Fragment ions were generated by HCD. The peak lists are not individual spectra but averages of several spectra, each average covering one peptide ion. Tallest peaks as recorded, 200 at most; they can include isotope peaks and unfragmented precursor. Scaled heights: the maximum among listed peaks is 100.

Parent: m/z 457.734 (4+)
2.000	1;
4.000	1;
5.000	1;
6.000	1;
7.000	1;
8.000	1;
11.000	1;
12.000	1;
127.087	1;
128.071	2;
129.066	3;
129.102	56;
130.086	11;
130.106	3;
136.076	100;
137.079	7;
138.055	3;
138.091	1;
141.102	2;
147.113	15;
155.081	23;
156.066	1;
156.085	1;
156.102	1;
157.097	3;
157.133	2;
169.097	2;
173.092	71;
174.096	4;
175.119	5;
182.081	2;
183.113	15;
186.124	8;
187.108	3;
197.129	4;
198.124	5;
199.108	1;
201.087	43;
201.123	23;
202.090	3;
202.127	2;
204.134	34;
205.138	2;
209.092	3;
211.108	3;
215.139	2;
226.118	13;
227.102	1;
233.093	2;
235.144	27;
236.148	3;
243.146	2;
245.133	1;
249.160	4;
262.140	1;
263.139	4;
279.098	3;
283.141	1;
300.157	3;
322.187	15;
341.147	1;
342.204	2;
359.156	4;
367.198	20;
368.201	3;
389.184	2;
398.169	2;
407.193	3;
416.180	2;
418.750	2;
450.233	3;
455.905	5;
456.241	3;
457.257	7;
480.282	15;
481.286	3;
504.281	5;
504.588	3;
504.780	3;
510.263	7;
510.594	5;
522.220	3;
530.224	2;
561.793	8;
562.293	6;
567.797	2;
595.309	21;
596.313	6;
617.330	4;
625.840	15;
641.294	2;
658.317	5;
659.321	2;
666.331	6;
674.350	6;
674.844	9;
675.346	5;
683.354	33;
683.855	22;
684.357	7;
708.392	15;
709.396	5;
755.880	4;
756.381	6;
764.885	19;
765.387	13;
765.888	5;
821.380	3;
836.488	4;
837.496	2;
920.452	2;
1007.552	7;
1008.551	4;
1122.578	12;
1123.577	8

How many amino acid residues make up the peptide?
A total of 16 residues.

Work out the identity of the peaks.
147.113 y1 +K, 204.134 y2 +G, 367.198 y3 +Y, 480.282 y4 +L, 595.309 y5 +D, 708.392 y6 +L, 836.488 y7 +K, 418.750 y7++, 1007.552 y9 +GN, 504.281 y9++, 1122.578 y10 +D, 561.793 y10++, 625.840 y11++ +K, 683.354 y12++ +N[Deamidated], 455.905 y12+++, 764.885 y13++ +Y, 510.263 y13+++, 201.087 b2 +AE, 300.157 b3 +V, 129.102 y1-H2O, 130.086 y1-NH3, 186.124 y2-H2O, 187.108 y2-NH3, 674.350 y12-H2O++, 755.880 y13-H2O++, 173.092 a2, 235.144 VY-CO internal, 243.146 NK internal, 263.139 VY internal, 279.098 YN[Deamidated] internal, 342.204 LDL internal, 359.156 N[Deamidated]KD internal, 407.193 YN[Deamidated]K internal, 416.180 N[Deamidated]KDG internal, 522.220 YN[Deamidated]KD internal, 136.076 immonium Y, 130.106 y1-H2O iso1, 137.079 immonium Y iso1, 174.096 a2 iso1, 202.090 b2 iso1, 205.138 y2 iso1, 236.148 VY-CO internal iso1, 368.201 y3 iso1, 456.241 y12+++ iso1, 481.286 y4 iso1, 504.780 y9++ iso1, 510.594 y13+++ iso1, 562.293 y10++ iso1, 596.313 y5 iso1, 674.844 y12-H2O++ iso1, 675.346 y12-H2O++ iso2, 683.855 y12++ iso1, 684.357 y12++ iso2, 709.396 y6 iso1, 756.381 y13-H2O++ iso1, 765.387 y13++ iso1, 765.888 y13++ iso2, 837.496 y7 iso1, 1008.551 y9 iso1, 1123.577 y10 iso1

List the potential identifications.
AEVYN[Deamidated]KDGNKLDLYGK (almost certain)

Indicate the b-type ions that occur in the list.
b2 and b3.

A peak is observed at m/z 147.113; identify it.
It is y1 at m/z 147.113: the last residue (K), charge 1+.

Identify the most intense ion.
m/z 136.076 is due to immonium Y, that is, the immonium ion of tyrosine.